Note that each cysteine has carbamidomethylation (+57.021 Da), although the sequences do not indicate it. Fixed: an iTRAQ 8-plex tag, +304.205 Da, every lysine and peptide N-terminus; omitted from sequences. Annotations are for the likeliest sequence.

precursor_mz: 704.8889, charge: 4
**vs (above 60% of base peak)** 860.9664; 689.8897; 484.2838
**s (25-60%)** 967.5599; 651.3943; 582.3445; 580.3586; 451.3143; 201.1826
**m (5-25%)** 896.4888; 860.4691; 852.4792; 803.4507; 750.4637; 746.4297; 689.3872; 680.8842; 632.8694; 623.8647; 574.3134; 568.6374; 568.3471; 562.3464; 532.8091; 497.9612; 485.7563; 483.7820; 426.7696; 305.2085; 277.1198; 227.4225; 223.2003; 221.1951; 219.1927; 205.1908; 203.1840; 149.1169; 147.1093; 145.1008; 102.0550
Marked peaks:
451.3143,y1 +K
580.3586,y2 +E
651.3943,y3 +A
750.4637,y4 +V
426.7696,b2^2+ +KD
967.5599,b3 +D
484.2838,b3^2+
532.8091,b4^2+ +P
582.3445,b5^2+ +V
632.8694,b6^2+ +T
689.8897,b7^2+ +N
746.4297,b8^2+ +L
803.4507,b9^2+ +N
860.4691,b10^2+ +N
562.3464,y2-H2O
623.8647,b6-H2O^2+
680.8842,b7-H2O^2+
102.0550,immonium E
305.2085,intact tag
Candidate: KDDPVTNLNNAFEVAEK
Conf.: firm
Could also be: none in contention
Elemental formula: C103[13C]21H202N31[15N]3O39
Calculated monoisotopic mass: 2815.5484 Da
Precursor mass error: -7.8 ppm
Backbone bonds with an ion: 13 of 16
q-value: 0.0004
Order taken from the database: K1-D2, A11-E13

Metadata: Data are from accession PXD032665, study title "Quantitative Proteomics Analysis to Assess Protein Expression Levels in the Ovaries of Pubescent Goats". Species: Capra hircus. Recorded for this sample: strain: Anhui white goat; material: ovary; itraq mix: prepubertal and pubertal ovaries. Cleaved with trypsin. Analysis was carried out on Q Exactive HF.